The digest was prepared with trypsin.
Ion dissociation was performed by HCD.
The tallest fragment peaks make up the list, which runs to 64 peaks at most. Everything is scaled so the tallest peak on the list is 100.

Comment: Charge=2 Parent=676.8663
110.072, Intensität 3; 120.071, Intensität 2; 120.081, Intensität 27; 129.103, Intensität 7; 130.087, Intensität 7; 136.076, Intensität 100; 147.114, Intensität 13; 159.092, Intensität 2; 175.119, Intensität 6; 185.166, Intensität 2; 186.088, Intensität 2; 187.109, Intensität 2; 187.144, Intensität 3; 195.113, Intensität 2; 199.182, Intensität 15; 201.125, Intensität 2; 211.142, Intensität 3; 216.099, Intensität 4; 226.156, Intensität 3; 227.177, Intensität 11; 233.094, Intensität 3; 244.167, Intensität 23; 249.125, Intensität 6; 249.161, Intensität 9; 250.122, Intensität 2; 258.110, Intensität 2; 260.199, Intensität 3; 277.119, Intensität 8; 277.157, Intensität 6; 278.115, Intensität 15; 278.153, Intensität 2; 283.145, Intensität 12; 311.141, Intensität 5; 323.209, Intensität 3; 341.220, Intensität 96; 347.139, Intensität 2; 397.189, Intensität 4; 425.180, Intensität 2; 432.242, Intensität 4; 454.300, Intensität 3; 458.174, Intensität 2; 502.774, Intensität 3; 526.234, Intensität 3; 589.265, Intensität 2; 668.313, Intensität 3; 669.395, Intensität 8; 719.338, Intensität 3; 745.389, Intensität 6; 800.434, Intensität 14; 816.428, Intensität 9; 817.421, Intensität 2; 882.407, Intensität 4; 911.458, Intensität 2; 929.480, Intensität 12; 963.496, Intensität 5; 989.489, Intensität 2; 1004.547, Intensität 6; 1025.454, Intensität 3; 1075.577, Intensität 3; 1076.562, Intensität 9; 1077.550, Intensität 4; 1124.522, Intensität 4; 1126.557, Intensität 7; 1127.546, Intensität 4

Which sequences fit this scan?
LLYFAGQQGLDK, probability 99%

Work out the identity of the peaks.
imm(F) at 120.081 | y1-H2O at 129.103 | y1-NH3 at 130.087 | imm(Y) at 136.076 | y1 at 147.114 | a2 at 199.182 | b2 at 227.177 | y7 at 745.389 | y8 at 816.428 | y9 at 963.496 | y10 at 1126.557
Another precursor seems to contribute: GGYFEMTNIPPK (2+, m/z 677.33): y2 at 244.167 | b3 at 278.115 | y3 at 341.220 | y6 at 669.395 | y7 at 800.434 | y8 at 929.480